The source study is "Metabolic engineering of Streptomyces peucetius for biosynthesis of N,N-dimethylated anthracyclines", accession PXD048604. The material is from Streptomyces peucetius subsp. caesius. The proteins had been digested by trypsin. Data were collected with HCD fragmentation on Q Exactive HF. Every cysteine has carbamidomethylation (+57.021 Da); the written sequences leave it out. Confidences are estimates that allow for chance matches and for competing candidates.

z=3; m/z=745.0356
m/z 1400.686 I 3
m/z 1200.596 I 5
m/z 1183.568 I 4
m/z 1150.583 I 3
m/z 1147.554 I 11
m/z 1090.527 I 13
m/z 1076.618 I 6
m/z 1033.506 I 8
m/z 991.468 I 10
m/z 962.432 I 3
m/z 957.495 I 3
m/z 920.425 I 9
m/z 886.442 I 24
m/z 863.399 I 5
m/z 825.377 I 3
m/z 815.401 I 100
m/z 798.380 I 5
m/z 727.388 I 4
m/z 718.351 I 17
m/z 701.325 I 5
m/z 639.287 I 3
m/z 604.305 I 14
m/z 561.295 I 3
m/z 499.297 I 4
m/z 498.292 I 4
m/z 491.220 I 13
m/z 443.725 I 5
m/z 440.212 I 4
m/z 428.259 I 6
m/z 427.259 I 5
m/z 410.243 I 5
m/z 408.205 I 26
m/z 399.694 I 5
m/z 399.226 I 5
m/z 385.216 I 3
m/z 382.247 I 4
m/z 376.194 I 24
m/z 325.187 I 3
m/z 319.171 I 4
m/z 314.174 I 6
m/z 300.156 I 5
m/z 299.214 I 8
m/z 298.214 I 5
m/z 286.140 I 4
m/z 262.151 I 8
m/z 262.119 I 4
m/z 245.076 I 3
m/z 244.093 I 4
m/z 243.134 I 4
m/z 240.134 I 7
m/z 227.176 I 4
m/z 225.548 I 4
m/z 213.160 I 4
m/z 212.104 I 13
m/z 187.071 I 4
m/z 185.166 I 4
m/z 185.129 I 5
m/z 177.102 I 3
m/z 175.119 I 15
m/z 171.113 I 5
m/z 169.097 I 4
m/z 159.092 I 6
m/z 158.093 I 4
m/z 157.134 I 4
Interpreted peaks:
175.119: y1 +R
376.194: y3 +SN
491.220: y4 +D
604.305: y5 +L
718.351: y6 +N
815.401: y7 +P
408.205: y7++
886.442: y8 +A
443.725: y8++
1033.506: y9 +F
1090.527: y10 +G
1147.554: y11 +G
957.495: b10
1200.596: b13 +EGG
158.093: y1-NH3
701.325: y6-NH3
798.380: y7-NH3
399.694: y7-NH3++
240.134: b2-NH3
410.243: b4-NH3
1183.568: b13-NH3
1400.686: b15-H2O
169.097: internal AP
171.113: internal GL
212.104: internal PN
244.093: internal EGG
245.076: internal DE
262.119: internal GGF
286.140: internal LGD
325.187: internal PNL
440.212: internal PNLD
Top candidate: QKGLSTGLGDEGGFAPNLDSNR (confidence 99%)
Molecular formula: C93H149N29O35 | Monoisotopic mass: 2232.0771 Da | Matched intensity: 69% | Backbone bonds with an ion: 11 of 21 | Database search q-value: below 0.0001 | Observed mass: 2232.085 Da
Likely interfering peptide: ADLVVAGPGQFDSGR/2 at m/z 744.88, with b2 187.071, b3 300.156, y3 319.171, b4 399.226, b5 498.292, y8 863.399, y9 920.425